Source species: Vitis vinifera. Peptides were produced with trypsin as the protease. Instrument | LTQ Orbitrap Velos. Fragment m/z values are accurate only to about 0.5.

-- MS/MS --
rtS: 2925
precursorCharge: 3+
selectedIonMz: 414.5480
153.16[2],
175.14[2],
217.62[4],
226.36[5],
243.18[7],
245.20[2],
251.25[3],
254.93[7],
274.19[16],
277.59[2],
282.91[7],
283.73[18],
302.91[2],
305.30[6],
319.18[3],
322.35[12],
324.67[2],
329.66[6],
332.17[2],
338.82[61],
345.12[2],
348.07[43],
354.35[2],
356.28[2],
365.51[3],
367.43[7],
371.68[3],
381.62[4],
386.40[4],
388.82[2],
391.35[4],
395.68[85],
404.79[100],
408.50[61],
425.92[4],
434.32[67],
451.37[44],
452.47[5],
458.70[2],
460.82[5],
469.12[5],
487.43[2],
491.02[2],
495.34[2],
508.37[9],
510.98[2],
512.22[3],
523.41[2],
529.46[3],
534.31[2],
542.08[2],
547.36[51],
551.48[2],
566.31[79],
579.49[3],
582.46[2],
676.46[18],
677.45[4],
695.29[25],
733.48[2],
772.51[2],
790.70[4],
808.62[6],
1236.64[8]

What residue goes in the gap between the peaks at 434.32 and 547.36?
The step is 113.04; leucine or isoleucine (L/I) has residue mass 113.08 and matches it.

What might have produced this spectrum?
[iTRAQ8plex]-ELEDEFR 99%

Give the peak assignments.
175.14 y1
226.36 y3^2
274.19 b2^2
283.73 y4^2
305.30 y2-NH3
322.35 y2
338.82 b3^2
348.07 y5^2
404.79 y6^2
408.50 parent-H2O^3
434.32 b1
451.37 y3
452.47 y3 M+1
460.82 b5^2
529.46 b2-H2O
534.31 b6^2
547.36 b2
566.31 y4
676.46 b3
677.45 b3 M+1
695.29 y5
808.62 y6

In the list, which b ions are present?
b1, b2, b3, b5 and b6.

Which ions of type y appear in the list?
y1, y2, y3, y4, y5 and y6.

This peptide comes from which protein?
Uncharacterized protein (VitviT2T_005022, A0ABY9BTB2), residues 172 to 178 (other genes whose proteins hold it: 7).

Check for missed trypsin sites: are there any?
Count: 0.